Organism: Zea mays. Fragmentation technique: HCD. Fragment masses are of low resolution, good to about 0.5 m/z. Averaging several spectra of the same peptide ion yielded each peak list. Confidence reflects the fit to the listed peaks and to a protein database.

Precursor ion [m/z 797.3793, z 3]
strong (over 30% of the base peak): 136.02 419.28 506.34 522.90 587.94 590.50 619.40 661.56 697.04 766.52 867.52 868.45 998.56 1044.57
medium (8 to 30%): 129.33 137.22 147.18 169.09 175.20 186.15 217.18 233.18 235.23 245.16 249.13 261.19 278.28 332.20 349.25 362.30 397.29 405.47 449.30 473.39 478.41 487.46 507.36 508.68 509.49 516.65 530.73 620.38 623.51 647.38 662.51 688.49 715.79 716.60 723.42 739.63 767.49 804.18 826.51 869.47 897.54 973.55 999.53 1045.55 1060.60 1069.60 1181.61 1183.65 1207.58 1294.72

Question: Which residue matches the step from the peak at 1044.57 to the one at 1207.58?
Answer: It works out to 163.01, which fits tyrosine (Y) (residue mass 163.06).

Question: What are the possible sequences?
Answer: FPVQNHSYAYNAMTFLSSGQK (99%)

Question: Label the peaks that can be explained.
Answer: immonium Y = 136.02, y1 = 147.18, a2 = 217.18, b2 = 245.16, y3 = 332.20, b6++ = 362.30, y4 = 419.28, b8++ = 487.46, y5 = 506.34, y5 M+1 = 507.36, b9++ = 522.90, y6 = 619.40, y6 M+1 = 620.38, b11++ = 661.56, b12++ = 697.04, b6 = 723.42, y7 = 766.52, y7 M+1 = 767.49, y8 = 867.52, y8 M+1 = 868.45, b8 = 973.55, y9 = 998.56, y9 M+1 = 999.53, b9 = 1044.57, b9 M+1 = 1045.55, y10 = 1069.60, y11 = 1183.65, b10 = 1207.58

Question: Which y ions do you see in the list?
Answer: y1, y3, y4, y5, y6, y7, y8, y9, y10 and y11.

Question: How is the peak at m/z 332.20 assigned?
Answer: At m/z 332.20 the ion is y3, which denotes the last 3 residues (GQK), charge 1+.